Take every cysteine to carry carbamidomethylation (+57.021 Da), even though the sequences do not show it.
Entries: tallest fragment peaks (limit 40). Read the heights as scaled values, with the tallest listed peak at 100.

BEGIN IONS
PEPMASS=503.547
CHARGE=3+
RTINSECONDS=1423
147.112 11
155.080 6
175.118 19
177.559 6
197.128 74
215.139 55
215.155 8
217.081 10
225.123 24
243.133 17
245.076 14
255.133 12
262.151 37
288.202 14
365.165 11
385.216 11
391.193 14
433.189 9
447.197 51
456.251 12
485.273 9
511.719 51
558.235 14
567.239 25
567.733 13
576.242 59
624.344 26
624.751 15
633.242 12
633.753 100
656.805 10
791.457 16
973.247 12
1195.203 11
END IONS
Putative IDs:
* EIDEECRGEESR	0.99
Elemental formula: C57H93N19O27S; Backbone bonds with an ion: 7 of 11; Protein match: Actin filament-associated protein 1-like 2 (AFAP1L2, Q8N4X5); Position in protein: 718-729; Observed mass: 1507.619 Da; Residues the ladder does not order: E1-I2, C6-E9
Peak assignments: 175.118 = y1+; 262.151 = y2+; 391.193 = y3+; 447.197 = y7++; 511.719 = y8++; 576.242 = y9++; 633.753 = y10++; 243.133 = b2+; 567.239 = y9-H2O++; 624.751 = y10-H2O++; 225.123 = b2-H2O+; 215.139 = a2+; 217.081 = int ES; 245.076 = int DE

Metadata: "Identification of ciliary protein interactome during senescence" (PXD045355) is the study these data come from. organism=Homo sapiens. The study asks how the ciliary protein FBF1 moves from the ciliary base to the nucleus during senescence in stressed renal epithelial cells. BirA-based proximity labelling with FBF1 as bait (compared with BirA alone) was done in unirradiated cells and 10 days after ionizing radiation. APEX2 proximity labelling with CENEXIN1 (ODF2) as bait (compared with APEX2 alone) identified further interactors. The sample: strain: RPTEC/TERT1; material: renal proximal tubular epithelial cells; genotype: APEX2 only; extract: streptavidin enrichment of biotinylated proteins. The protease used was trypsin. Mass spectrometer: Q Exactive.